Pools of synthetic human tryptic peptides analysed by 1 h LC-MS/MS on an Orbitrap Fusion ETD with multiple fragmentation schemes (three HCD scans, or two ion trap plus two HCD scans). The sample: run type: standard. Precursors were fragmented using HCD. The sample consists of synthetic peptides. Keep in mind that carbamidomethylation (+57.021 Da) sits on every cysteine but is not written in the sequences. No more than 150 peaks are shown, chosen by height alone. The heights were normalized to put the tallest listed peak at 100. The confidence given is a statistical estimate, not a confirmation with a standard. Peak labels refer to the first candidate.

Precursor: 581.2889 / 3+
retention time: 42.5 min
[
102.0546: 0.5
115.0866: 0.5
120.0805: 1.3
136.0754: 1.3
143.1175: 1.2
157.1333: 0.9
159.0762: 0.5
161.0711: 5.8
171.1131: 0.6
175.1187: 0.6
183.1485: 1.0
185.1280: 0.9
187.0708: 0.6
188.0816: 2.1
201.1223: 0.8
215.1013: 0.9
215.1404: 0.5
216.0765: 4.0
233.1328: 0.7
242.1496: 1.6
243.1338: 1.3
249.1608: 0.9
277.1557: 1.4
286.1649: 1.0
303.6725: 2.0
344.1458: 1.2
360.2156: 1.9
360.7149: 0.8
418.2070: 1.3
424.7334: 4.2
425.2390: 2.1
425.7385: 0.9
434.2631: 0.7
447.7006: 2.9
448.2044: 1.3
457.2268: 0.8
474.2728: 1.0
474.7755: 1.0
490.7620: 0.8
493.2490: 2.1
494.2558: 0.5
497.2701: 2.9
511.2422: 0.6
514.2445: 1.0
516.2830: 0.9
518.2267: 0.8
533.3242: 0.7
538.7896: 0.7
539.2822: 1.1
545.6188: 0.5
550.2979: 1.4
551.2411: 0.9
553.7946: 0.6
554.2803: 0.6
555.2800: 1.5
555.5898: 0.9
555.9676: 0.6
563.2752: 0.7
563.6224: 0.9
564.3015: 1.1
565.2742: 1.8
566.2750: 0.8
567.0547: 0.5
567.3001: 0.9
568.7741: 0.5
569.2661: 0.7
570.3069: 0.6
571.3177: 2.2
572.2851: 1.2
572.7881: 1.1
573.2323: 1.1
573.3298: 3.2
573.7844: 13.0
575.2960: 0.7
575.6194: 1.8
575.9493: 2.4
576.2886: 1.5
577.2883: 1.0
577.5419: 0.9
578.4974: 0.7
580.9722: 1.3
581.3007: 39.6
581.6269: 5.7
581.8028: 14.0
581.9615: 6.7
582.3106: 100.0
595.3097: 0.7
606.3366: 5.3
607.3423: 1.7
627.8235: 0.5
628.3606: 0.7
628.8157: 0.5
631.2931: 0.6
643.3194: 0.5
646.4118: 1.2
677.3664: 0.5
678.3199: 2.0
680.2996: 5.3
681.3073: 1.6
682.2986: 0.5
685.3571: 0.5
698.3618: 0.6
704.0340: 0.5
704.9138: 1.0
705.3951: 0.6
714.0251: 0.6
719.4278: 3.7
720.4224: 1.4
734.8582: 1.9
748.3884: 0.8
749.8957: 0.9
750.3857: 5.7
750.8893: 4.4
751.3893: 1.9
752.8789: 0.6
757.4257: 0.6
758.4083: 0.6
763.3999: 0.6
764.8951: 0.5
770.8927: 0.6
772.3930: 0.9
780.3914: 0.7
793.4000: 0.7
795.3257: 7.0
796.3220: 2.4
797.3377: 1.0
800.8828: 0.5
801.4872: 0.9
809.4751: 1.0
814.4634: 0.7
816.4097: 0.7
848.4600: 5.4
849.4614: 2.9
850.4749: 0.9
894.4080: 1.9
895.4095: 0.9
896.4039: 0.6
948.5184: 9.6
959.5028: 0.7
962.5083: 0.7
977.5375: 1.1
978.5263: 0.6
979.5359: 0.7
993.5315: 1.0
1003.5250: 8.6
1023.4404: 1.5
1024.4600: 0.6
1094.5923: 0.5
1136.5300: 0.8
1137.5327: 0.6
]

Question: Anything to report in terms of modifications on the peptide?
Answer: No modifications to list.

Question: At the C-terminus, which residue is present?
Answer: Arginine [R].

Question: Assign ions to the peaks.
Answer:
  102.0546 imm E
  120.0805 imm F
  175.1187 y1
  303.6725 b5++
  344.1458 internal-EVD
  360.2156 b6++
  360.7149 b6++ isotope
  418.2070 y3
  424.7334 b7++
  425.2390 b7++ isotope
  425.7385 b7++ 2nd isotope
  447.7006 y7++
  448.2044 y7++ isotope
  457.2268 internal-LEVD
  474.2728 b8++
  474.7755 b8++ isotope
  493.2490 b4
  494.2558 b4 isotope
  565.2742 y4
  566.2750 y4 isotope
  568.7741 y9++
  575.2960 prec-H2O+++
  575.6194 prec-NH3+++
  575.9493 prec-NH3+++ isotope
  576.2886 prec-NH3+++ 2nd isotope
  606.3366 b5
  607.3423 b5 isotope
  680.2996 y5
  681.3073 y5 isotope
  719.4278 b6
  795.3257 y6
  796.3220 y6 isotope
  848.4600 b7
  849.4614 b7 isotope
  894.4080 y7
  895.4095 y7 isotope
  1023.4404 y8
  1136.5300 y9
  1137.5327 y9 isotope

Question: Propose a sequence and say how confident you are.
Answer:
1. HQNILLEVDDFENR	near certain

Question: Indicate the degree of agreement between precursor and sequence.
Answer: The calculated m/z equals 581.2883; accordingly, the error equals +1.0 ppm.

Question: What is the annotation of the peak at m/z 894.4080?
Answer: m/z 894.4080 is y7: the last 7 residues (VDDFENR), charge 1+.